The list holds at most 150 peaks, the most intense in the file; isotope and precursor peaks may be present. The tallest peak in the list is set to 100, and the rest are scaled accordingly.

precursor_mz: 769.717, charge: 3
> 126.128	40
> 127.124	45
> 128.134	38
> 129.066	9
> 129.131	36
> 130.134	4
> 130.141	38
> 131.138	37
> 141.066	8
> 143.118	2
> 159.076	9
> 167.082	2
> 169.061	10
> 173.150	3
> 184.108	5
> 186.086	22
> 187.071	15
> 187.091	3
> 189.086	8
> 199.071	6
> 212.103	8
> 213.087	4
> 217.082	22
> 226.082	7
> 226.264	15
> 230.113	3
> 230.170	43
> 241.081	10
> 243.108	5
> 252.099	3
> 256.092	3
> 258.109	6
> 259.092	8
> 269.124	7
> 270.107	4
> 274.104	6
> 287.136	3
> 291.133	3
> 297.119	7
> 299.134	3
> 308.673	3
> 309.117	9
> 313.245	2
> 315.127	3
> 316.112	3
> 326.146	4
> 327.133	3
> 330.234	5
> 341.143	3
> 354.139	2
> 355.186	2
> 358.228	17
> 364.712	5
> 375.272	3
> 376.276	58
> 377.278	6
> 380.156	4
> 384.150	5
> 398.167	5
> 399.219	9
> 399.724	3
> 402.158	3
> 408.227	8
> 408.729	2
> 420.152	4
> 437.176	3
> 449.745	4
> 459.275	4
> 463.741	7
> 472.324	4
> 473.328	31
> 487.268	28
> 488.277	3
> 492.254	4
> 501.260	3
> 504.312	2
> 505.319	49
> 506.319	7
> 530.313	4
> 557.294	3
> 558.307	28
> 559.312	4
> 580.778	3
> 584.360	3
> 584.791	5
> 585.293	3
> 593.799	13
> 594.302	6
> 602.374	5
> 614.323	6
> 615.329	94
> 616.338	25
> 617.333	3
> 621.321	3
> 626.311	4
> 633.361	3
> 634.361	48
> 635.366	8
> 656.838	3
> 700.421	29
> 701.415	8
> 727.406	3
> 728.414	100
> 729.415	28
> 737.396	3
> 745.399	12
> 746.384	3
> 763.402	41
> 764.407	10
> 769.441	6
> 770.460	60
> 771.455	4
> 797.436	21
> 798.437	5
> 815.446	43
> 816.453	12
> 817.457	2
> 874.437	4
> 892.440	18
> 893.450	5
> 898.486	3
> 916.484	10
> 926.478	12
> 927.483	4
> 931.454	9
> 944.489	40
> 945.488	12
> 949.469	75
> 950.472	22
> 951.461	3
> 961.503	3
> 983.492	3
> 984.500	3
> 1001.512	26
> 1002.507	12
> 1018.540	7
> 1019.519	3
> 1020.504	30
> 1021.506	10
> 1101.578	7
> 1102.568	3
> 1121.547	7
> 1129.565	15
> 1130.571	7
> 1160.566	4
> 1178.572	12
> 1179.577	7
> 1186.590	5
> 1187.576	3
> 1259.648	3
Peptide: [TMT6plex]-QEAGISEGQGTAGEEEEK[TMT6plex], probability 0.99
Share of listed intensity explained: 80%; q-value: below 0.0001; Protein match: Density-regulated protein (DENR, O43583); Residues: 76-93; Taxon: Homo sapiens; Observed mass: 2306.129 Da
Peak assignments: 376.276 y1 | 505.319 y2 | 634.361 y3 | 763.402 y4 | 892.440 y5 | 949.469 y6 | 1020.504 y7 | 1121.547 y8 | 1178.572 y9 | 358.228 b1 | 487.268 b2 | 558.307 b3 | 615.329 b4 | 728.414 b5 | 815.446 b6 | 944.489 b7 | 1001.512 b8 | 1129.565 b9 | 1186.590 b10 | 617.333 y3-NH3 | 745.399 y4-H2O | 746.384 y4-NH3 | 874.437 y5-H2O | 931.454 y6-H2O | 1160.566 y9-H2O | 797.436 b6-H2O | 926.478 b7-H2O | 983.492 b8-H2O | 330.234 a1 | 459.275 a2 | 530.313 a3 | 700.421 a5 | 1101.578 a9 | 129.066 internal-AG | 141.066 internal-GT-H2O | 159.076 internal-GT | 169.061 internal-EG-H2O | 186.086 internal-GQ | 187.071 internal-EG | 189.086 internal-SE-CO | 199.071 internal-SE-H2O | 212.103 internal-GTA-H2O | 217.082 internal-SE | 230.113 internal-GTA | 241.081 internal-EE-H2O | 243.108 internal-GQG | 256.092 internal-SEG-H2O | 258.109 internal-EAG | 259.092 internal-EE | 269.124 internal-QGT-H2O | 274.104 internal-SEG | 287.136 internal-QGT | 316.112 internal-GEE | 402.158 internal-SEGQ | 230.170 cleaved tag | 126.128 tag reporter | 127.124 tag reporter | 128.134 tag reporter | 129.131 tag reporter | 130.134 tag reporter | 130.141 tag reporter | 131.138 tag reporter | 187.091 internal-GQ iso1 | 377.278 y1 iso1 | 506.319 y2 iso1 | 559.312 b3 iso1 | 616.338 b4 iso1 | 635.366 y3 iso1 | 729.415 b5 iso1 | 764.407 y4 iso1 | 798.437 b6-H2O iso1 | 816.453 b6 iso1 | 817.457 b6 iso2 | 893.450 y5 iso1 | 927.483 b7-H2O iso1 | 945.488 b7 iso1 | 950.472 y6 iso1 | 984.500 b8-H2O iso1 | 1002.507 b8 iso1 | 1021.506 y7 iso1 | 1130.571 b9 iso1 | 1179.577 y9 iso1

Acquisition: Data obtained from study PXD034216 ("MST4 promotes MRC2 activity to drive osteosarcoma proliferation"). The sample was sourced from Homo sapiens. Conditions of this sample: strain: SaOS-2; material: osteosarcoma cells; tmt mix: MST4 overexpression and empty vector control, three replicates each. The peptides come from proteins digested with trypsin. Tandem mass spectra were obtained on Orbitrap Fusion by means of HCD fragmentation.